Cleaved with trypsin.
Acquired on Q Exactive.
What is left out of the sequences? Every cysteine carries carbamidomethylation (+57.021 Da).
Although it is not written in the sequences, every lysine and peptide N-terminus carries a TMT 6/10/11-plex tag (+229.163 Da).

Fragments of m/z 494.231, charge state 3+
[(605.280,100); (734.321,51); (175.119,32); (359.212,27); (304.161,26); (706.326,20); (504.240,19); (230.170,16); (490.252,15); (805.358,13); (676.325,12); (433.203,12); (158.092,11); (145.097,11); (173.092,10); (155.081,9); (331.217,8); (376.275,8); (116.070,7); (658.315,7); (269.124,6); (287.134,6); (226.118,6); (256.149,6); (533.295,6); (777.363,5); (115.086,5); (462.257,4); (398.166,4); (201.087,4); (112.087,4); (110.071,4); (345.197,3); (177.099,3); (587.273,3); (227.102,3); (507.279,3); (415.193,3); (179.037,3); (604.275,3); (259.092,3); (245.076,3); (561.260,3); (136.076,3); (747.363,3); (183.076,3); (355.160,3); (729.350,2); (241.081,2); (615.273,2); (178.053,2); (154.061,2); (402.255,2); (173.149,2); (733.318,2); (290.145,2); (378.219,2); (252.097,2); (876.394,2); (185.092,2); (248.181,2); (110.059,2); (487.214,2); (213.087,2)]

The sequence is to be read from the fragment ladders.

The precursor's neutral mass is 1479.671 Da, given m/z 494.231 and charge 3+.

Stepping through the y ions from the C-terminus, beginning from water plus a proton (19.018):
y1 175.119: +156.101 = R
y2 304.161: +129.042 = E
y3 433.203: +129.042 = E
y4 504.240: +71.037 = A
y6 676.325: +172.085 = possibly A + T (order not shown)
y7 747.363: +71.038 = A
Step from the last y ion to MH+: 733.32 = a gap, not read here

The b series is read from the N-terminus and starts from a proton (1.007):
b1 359.212: +358.205 = E with the terminal +229.16
b2 490.252: +131.040 = M
b3 605.280: +115.028 = D
b4 734.321: +129.041 = E
b5 805.358: +71.037 = A
b6 876.394: +71.036 = A

Given the precursor mass, the b ion at 876.394 and the y ion at 504.240 break bonds that are 101.05 apart: T

Matched peptide: EMDEAATAEER. Calculated mass: 1479.671 Da.

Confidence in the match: very strong
Matched peaks:
- 175.119: y1
- 304.161: y2
- 433.203: y3
- 504.240: y4
- 676.325: y6
- 747.363: y7
- 359.212: b1
- 490.252: b2
- 605.280: b3
- 734.321: b4
- 805.358: b5
- 876.394: b6
- 158.092: y1-NH3
- 287.134: y2-NH3
- 415.193: y3-H2O
- 487.214: y4-NH3
- 658.315: y6-H2O
- 729.350: y7-H2O
- 587.273: b3-H2O
- 331.217: a1
- 462.257: a2
- 706.326: a4
- 777.363: a5
- 145.097: int. AT-CO
- 155.081: int. AT-H2O
- 173.092: int. AT
- 183.076: int. EA-H2O
- 201.087: int. EA
- 241.081: int. EE-H2O
- 245.076: int. DE
- 259.092: int. EE
- 112.087: Imm-R-NH3
- 230.170: whole tag